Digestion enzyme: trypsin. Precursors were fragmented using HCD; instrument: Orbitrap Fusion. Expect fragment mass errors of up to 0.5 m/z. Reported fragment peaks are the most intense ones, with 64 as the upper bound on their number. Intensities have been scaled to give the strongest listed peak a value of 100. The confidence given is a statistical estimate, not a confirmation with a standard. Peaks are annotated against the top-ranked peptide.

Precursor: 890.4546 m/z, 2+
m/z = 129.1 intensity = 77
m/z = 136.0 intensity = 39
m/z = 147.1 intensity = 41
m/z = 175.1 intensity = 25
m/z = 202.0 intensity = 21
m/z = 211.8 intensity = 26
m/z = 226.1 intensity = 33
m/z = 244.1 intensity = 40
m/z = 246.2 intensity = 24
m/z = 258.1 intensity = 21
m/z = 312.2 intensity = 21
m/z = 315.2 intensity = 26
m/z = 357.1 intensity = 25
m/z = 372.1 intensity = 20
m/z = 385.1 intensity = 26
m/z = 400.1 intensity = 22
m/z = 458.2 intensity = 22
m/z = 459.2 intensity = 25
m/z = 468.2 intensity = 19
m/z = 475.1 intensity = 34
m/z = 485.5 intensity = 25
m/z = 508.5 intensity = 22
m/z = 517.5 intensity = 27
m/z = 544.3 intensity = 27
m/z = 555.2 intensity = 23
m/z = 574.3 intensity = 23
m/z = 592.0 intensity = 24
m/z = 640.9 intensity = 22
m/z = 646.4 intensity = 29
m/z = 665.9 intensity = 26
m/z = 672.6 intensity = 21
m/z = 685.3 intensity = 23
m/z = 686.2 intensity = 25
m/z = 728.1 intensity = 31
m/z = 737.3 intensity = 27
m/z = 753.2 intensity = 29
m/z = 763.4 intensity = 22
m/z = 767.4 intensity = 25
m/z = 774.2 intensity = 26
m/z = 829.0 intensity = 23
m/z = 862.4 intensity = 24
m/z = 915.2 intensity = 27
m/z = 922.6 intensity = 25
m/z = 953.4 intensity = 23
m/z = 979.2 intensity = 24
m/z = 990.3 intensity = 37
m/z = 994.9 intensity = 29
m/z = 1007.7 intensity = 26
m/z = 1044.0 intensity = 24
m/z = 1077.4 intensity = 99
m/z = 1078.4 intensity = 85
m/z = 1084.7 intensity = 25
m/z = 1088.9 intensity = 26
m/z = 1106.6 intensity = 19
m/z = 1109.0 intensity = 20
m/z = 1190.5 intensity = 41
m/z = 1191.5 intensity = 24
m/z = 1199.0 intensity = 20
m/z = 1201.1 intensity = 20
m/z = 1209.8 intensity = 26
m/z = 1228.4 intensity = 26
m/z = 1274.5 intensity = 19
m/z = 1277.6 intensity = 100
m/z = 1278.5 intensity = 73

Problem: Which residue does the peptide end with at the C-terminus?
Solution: Lysine [K].

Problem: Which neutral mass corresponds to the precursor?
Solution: 1778.895 Da, where the mass equals 2 times (m/z − 1.00728).

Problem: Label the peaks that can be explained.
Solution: 129.1 -> y1-H2O, 147.1 -> y1, 246.2 -> y2, 372.1 -> b4-H2O, 475.1 -> a5, 574.3 -> y5, 685.3 -> b7-H2O, 686.2 -> b7-NH3, 774.2 -> y7, 990.3 -> y9, 1077.4 -> y10, 1078.4 -> y10 iso1, 1190.5 -> y11, 1191.5 -> y11 iso1, 1277.6 -> y12, 1278.5 -> y12 iso1

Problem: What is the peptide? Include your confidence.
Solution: TSSNLSISSEEASQLVK 99%

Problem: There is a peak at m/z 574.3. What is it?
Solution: Peak at m/z 574.3, assigned y5: the last 5 residues (SQLVK), charge 1+.

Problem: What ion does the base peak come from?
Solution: The identity of the m/z 1277.6 peak is y12: the last 12 residues (SISSEEASQLVK), charge 1+.

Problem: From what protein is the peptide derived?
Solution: COMM domain-containing protein 9 (commd9.L, A0A8J0UZ54), residues 46 to 62; the same sequence is also encoded elsewhere (other genes: 2).

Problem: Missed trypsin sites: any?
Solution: None were missed.